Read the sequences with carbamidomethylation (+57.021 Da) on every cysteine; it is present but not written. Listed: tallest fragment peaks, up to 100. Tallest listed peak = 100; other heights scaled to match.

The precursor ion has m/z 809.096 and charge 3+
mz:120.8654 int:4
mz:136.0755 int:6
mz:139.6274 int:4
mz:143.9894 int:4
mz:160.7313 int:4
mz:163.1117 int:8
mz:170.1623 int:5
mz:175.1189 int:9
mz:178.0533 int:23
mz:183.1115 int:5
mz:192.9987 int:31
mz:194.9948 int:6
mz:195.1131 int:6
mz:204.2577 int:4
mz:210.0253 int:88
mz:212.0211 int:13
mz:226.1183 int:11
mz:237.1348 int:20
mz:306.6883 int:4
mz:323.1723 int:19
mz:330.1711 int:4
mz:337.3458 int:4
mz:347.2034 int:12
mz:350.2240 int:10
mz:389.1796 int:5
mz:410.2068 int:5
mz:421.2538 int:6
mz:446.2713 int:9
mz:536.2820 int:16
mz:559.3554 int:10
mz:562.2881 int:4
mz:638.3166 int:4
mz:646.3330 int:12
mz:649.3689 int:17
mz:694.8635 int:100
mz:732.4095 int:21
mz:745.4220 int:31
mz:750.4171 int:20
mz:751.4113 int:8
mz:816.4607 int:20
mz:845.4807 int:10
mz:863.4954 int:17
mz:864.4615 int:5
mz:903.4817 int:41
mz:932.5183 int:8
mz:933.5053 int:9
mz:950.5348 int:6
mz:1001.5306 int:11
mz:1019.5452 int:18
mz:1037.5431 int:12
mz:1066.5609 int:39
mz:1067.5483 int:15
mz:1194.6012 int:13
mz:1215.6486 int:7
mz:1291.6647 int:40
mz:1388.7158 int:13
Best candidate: VHIADITLSSPPQYSAGELVATR, probability 99%
Elemental formula: C107H173N29O35
Theoretical neutral mass: 2424.2649 Da
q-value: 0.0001
Neutral mass: 2424.266 Da
Order not fixed by the main ion series: V1-H2, G17-E18, A21-T22
Peaks accounted for: imm. Y (136.0755); y1 (175.1189); int PP (195.1131); int PQ (226.1183); b2 (237.1348); int PPQ (323.1723); y3-NH3 (330.1711); y3 (347.2034); b3 (350.2240); int PQY (389.1796); b4 (421.2538); y4 (446.2713); b5 (536.2820); y5 (559.3554); y12^2 (646.3330); b6 (649.3689); y13^2 (694.8635); b7-H2O (732.4095); y7 (745.4220); b7 (750.4171); y8 (816.4607); b8-H2O (845.4807); b8 (863.4954); y9 (903.4817); b9-H2O (932.5183); b9 (950.5348); b10-H2O (1019.5452); b10 (1037.5431); y10 (1066.5609); y11 (1194.6012); y12 (1291.6647); y13 (1388.7158)

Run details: Peptides were generated by digestion with trypsin. How were the spectra acquired? On Q Exactive, using HCD.